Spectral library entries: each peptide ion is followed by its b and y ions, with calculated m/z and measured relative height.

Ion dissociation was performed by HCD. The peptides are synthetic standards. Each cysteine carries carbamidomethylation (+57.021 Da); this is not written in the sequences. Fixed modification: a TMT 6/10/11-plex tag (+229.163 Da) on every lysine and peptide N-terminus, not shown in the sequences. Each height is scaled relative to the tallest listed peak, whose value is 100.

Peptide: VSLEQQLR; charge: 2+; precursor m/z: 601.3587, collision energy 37
175.119=100 y1+
288.203=11 y2+
329.239=52 b1+
393.727=9 y6++
416.271=42 b2+
529.355=52 b3+
544.320=45 y4+
658.397=75 b4+
673.363=10 y5+
786.456=46 b5+
873.479=57 y7+
914.514=30 b6+
1027.599=14 b7+

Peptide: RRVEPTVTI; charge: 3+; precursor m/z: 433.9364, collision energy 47
132.102=80 y1+
193.639=2 b1++
233.150=35 y2+
271.690=29 b2++
321.224=14 b3++
385.745=100 b4++
433.266=2 y4+
434.272=41 b5++
484.796=21 b6++
534.330=2 b7++
542.372=3 b2+
641.441=2 b3+
867.536=3 b5+
968.584=1 b6+

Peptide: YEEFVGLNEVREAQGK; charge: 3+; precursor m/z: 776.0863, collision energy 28
376.276=6 y1+
393.234=19 b1+
433.297=19 y2+
508.806=100 y7++
522.276=19 b2+
561.356=10 y3+
630.349=3 y9++
632.393=16 y4+
651.319=16 b3+
715.402=13 y11++
761.435=16 y5+
764.936=6 y12++
783.412=6 b11++
798.387=10 b4+
838.470=10 y13++
897.456=6 b5+
902.991=6 y14++
954.477=6 b6+
967.513=6 y15++
1067.561=3 b7+
1310.647=3 b9+

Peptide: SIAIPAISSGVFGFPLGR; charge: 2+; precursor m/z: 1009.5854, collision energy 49
175.119=12 y1+
232.140=4 y2+
317.202=100 b1+
430.286=79 b2+
442.277=11 y4+
501.323=64 b3+
589.346=2 y5+
614.407=20 b4+
646.367=3 y6+
711.460=1 b5+
782.497=6 b6+
793.436=2 y7+
949.525=2 y9+
1036.557=2 y10+
1123.589=2 y11+
1404.763=3 y14+

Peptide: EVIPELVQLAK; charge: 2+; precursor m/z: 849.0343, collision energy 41
359.213=98 b1+
376.276=27 y1+
447.313=23 y2+
458.281=100 b2+
560.397=16 y3+
571.365=48 b3+
668.418=1 b4+
688.456=15 y4+
787.524=8 y5+
797.461=15 b5+
900.608=4 y6+
910.545=7 b6+
1009.613=4 b7+
1029.651=1 y7+
1126.703=14 y8+
1137.672=2 b8+
1239.787=1 y9+

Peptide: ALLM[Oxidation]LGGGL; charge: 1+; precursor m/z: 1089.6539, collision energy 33
189.123=1 y2+
301.207=43 b1+
303.166=3 y4+
414.291=84 b2+
416.250=3 y5+
527.375=100 b3+
674.411=50 b4+
787.495=19 b5+
844.516=14 b6+
901.538=9 b7+
958.559=12 b8+

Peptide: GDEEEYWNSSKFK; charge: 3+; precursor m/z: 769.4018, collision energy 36
287.192=9 b1+
376.276=45 y1+
402.219=46 b2+
440.805=9 y3++
484.321=16 y4++
523.344=44 y2+
527.837=19 y5++
531.261=28 b3+
584.858=18 y6++
660.304=48 b4+
677.898=22 y7++
759.429=30 y8++
789.346=100 b5+
823.951=14 y9++
880.602=13 y3+
888.472=18 y10++
892.431=24 b11++
952.410=89 b6+
952.993=23 y11++
965.965=14 b12++
967.634=24 y4+
1054.666=31 y5+
1138.489=22 b7+
1168.709=40 y6+
1252.532=23 b8+
1339.564=11 b9+
1354.788=16 y7+
1426.596=7 b10+
1517.852=7 y8+

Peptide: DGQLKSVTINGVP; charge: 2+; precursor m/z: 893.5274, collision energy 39
116.071=18 y1+
215.139=4 y2+
345.197=33 b1+
386.203=2 y4+
402.219=7 b2+
530.277=16 b3+
544.329=49 b6++
593.863=61 b7++
643.361=14 b4+
644.387=100 b8++
700.929=30 b9++
757.951=65 b10++
786.461=60 b11++
835.996=7 b12++
1000.619=8 b5+
1087.651=6 b6+
1186.720=4 b7+
1287.767=5 b8+

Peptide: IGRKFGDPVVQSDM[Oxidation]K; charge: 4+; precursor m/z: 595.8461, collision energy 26
262.159=3 y2++
319.673=3 y3++
363.189=9 y4++
376.276=9 y1+
411.589=100 b7+++
427.218=7 y5++
476.752=3 y6++
476.962=7 b9+++
509.985=26 b10+++
523.311=7 y2+
552.671=53 b11+++
581.682=17 b12+++
616.879=14 b7++
620.024=17 b13+++
638.338=7 y3+
669.036=3 b14+++
714.940=9 b9++
725.370=14 y4+
764.474=10 b10++
828.503=5 b11++
853.429=3 y5+
1148.618=5 y8+